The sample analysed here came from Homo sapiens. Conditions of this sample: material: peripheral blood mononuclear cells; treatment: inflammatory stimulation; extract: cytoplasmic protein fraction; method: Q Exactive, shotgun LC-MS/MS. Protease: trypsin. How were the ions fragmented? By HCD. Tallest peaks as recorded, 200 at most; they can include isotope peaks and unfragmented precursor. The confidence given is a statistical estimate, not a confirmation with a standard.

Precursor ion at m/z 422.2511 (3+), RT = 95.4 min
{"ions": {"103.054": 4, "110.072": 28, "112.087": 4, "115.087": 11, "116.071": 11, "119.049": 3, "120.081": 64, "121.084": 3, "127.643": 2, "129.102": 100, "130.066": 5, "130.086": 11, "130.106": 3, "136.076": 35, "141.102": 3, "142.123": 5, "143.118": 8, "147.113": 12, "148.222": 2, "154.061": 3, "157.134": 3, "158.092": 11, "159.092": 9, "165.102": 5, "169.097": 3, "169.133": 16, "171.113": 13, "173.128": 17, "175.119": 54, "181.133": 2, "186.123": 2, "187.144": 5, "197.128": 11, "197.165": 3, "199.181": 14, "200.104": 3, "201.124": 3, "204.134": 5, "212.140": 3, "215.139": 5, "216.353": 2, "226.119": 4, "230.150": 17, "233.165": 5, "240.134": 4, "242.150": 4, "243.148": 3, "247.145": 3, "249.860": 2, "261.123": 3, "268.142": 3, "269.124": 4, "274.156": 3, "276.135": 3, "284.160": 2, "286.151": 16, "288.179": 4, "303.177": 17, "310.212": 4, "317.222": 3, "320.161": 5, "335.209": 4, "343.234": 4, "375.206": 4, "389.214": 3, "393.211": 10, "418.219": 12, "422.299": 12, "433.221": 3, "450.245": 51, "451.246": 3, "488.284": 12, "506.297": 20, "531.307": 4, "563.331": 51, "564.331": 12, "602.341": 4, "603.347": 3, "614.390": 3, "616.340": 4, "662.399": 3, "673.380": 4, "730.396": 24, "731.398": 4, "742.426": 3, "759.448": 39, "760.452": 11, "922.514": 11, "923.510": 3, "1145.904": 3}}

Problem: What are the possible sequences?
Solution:
- ITKYPVLFQR [99%]

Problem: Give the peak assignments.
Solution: imm. R-NH3 = 112.09, imm. F = 120.08, imm. F isotope = 121.08, imm. Y = 136.08, y1-NH3 = 158.09, y1 = 175.12, a2 = 187.14, b2-H2O = 197.13, int TK-H2O = 212.14, b2 = 215.14, int TK = 230.15, int YP = 261.12, int FQ = 276.14, y2-NH3 = 286.15, y2 = 303.18, int PVL = 310.21, b3 = 343.23, int TKY = 393.21, y3-NH3 = 433.22, y3 = 450.25, y3 isotope = 451.25, b4-H2O = 488.28, b4 = 506.30, y4 = 563.33, y4 isotope = 564.33, y5 = 662.40, y6-NH3 = 742.43, y6 = 759.45, y6 isotope = 760.45, y7 = 922.51, y7 isotope = 923.51

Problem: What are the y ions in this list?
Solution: y1, y2, y3, y4, y5, y6 and y7.